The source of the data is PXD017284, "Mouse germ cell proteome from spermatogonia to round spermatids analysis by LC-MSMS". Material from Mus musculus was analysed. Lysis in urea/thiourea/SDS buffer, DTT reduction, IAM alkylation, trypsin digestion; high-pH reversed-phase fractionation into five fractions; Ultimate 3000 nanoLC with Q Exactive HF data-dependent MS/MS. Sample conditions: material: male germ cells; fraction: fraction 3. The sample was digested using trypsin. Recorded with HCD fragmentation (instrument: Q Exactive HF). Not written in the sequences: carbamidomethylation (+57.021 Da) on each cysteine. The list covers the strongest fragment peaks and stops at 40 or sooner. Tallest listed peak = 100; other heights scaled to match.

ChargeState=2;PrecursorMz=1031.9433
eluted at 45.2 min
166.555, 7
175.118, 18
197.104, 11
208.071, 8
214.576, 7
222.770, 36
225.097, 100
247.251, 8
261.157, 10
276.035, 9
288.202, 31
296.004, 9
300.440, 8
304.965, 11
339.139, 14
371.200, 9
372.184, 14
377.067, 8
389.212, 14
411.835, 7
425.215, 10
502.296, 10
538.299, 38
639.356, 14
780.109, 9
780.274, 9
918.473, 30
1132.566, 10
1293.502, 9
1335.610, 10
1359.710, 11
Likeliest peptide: SHNCQTSAEMFMHLQNK
Match confidence: 99%
Other possibilities: none
Modified residues: only the fixed ones | Molecular formula: C84H131N27O28S3 | Calculated mass: 2061.8819 Da | Backbone bonds with an ion: 8 of 16 | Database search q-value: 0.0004 | Measured neutral mass: 2061.872 Da | Order taken from the database: S1-H2, C4-T6, S7-F11, N16-K17
Fragment annotation:
166.555, 7 ?
175.118, 18 ?
197.104, 11 a2
208.071, 8 ?
214.576, 7 ?
222.770, 36 ?
225.097, 100 b2
247.251, 8 ?
261.157, 10 y2
276.035, 9 ?
288.202, 31 ?
296.004, 9 ?
300.440, 8 ?
304.965, 11 ?
339.139, 14 b3
371.200, 9 y3-18
372.184, 14 y3-17
377.067, 8 ?
389.212, 14 y3
411.835, 7 ?
425.215, 10 ?
502.296, 10 y4
538.299, 38 ?
639.356, 14 y5
780.109, 9 ?
780.274, 9 ?
918.473, 30 ?
1132.566, 10 ?
1293.502, 9 b11
1335.610, 10 y11
1359.710, 11 ?